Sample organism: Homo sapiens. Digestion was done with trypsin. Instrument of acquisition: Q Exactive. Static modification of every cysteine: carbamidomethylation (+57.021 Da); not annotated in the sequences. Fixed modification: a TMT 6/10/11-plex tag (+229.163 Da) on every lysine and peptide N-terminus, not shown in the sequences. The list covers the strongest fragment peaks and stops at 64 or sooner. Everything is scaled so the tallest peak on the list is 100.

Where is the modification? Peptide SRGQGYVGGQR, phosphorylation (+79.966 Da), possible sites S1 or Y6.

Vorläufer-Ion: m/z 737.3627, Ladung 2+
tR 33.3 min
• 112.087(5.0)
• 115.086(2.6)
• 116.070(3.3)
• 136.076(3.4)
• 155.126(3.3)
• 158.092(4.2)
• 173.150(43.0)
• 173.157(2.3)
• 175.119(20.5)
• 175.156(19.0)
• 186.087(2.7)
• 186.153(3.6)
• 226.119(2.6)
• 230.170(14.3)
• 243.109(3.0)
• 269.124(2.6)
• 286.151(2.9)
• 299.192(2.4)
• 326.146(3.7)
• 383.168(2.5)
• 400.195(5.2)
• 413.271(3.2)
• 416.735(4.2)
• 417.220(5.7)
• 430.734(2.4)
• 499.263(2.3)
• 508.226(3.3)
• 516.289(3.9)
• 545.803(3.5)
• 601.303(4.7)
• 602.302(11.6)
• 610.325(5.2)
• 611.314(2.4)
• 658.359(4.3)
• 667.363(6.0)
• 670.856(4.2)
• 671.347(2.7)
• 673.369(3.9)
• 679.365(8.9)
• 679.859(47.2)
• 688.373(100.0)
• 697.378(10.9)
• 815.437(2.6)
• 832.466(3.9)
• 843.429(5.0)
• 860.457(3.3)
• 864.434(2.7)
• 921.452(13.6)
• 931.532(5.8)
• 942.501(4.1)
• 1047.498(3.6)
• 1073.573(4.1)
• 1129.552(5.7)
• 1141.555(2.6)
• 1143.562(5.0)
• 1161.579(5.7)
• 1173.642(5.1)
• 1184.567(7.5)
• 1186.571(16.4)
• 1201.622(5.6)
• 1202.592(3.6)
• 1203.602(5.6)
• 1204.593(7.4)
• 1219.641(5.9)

The site turns out to be S1: S(ph)RGQGYVGGQR. The signal assigned to y(8) at 864.434 and y(9) at 921.452 is compatible with S1 and not with Y6.

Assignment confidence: almost certain
Peak assignments: 688.373: p-H3PO4²⁺ | 175.119: y(1) | 230.170: tag ion | 921.452: y(9) | 417.220: y(4) | 1201.622: b(10)-H3PO4 | 400.195: y(4)-NH3 | 112.087: imm(R-NH3) | 158.092: y(1)-NH3 | 1073.573: b(9)-H3PO4 | 516.289: y(5) | 136.076: imm(Y) | 860.457: b(6)-H3PO4 | 243.109: int GQG | 286.151: y(2)-NH3 | 864.434: y(8) | 430.734: b(6)-H3PO4²⁺ | 499.263: y(5)-NH3